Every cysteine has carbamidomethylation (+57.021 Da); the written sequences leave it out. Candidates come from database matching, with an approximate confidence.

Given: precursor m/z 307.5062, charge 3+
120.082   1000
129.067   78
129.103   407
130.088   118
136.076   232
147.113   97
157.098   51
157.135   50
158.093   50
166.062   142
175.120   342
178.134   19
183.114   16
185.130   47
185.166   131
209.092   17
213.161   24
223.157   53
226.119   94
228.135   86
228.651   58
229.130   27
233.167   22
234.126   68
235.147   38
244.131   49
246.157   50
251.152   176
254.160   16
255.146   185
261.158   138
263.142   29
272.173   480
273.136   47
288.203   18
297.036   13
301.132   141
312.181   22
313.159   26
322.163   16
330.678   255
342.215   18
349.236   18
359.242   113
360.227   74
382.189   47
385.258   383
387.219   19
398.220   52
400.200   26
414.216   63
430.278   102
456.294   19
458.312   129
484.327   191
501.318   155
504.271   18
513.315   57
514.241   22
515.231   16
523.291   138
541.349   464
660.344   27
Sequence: FIHYVNK
Match confidence: high
Modified residues: none; Chemical formula: C45H65N11O10; Precursor error: +5.6 ppm; Matched intensity: 39%; Bond coverage: 6 of 6; Residues whose order the peaks leave open: none
Fragment ions:
* 147.113 = y1
* 360.227 = y3
* 523.291 = y4
* 387.219 = y6++
* 261.158 = b2
* 398.220 = b3
* 660.344 = b5
* 330.678 = b5++
* 129.103 = y1-H2O
* 130.088 = y1-NH3
* 244.131 = y2-NH3
* 342.215 = y3-H2O
* 322.163 = y5-NH3++
* 233.167 = a2
* 400.200 = int HYV
* 414.216 = int IHY
* 514.241 = int HYVN
* 120.082 = F immonium
* 136.076 = Y immonium

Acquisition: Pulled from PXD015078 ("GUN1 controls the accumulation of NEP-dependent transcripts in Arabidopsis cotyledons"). Sample from Arabidopsis thaliana. The proteins were cleaved with trypsin. Instrument for these spectra: Q Exactive.